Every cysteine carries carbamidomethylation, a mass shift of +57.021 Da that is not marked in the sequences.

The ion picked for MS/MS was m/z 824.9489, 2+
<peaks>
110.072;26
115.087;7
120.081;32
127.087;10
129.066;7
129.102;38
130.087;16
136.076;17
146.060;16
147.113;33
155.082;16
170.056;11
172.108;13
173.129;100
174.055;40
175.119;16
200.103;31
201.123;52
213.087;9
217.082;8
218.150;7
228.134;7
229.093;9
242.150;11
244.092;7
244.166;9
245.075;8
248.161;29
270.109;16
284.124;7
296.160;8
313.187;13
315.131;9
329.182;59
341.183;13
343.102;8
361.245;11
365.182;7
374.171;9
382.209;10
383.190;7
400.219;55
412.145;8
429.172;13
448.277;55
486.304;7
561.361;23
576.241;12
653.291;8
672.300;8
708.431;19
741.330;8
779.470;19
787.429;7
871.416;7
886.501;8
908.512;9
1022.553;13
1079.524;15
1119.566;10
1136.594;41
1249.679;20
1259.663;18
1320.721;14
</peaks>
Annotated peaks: {"147.113": "y1", "248.161": "y2", "361.245": "y3", "448.277": "y4", "561.361": "y5", "708.431": "y6", "779.470": "y7", "908.512": "y8", "1022.553": "y9", "1136.594": "y10", "1249.679": "y11", "1320.721": "y12", "201.123": "b2", "329.182": "b3", "400.219": "b4", "129.102": "y1-H2O", "130.087": "y1-NH3", "1119.566": "y10-NH3", "382.209": "b4-H2O", "383.190": "b4-NH3", "173.129": "a2", "172.108": "QA-CO internal", "200.103": "QA internal", "228.134": "IN internal", "229.093": "NN internal", "242.150": "LQ internal", "244.092": "NE internal", "313.187": "LQA internal", "315.131": "NEA internal", "429.172": "NNEA internal", "120.081": "immonium F"}
Peptide call: SLQAINNEAFISLTK 0.99
Modifications: none
Molecular formula: C73H121N19O24
Matched intensity: 67%
Neutral mass: 1647.883 Da
Order not shown by the fragments: S1-L2

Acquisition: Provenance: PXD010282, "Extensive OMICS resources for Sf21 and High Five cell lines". The study's record names Spodoptera frugiperda and Trichoplusia ni. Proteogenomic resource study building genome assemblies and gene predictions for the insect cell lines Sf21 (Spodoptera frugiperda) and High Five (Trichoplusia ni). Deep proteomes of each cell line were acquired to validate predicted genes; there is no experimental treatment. Recorded for this sample: strain: Sf21; material: cells; extract: tryptic peptides, high pH reversed-phase prefractionated; method: MaxQuant Andromeda peak list, HCD FTMS. The proteins were cleaved with trypsin. Multiply charged fragments may be listed at their singly charged m/z, since the data were charge-deconvoluted.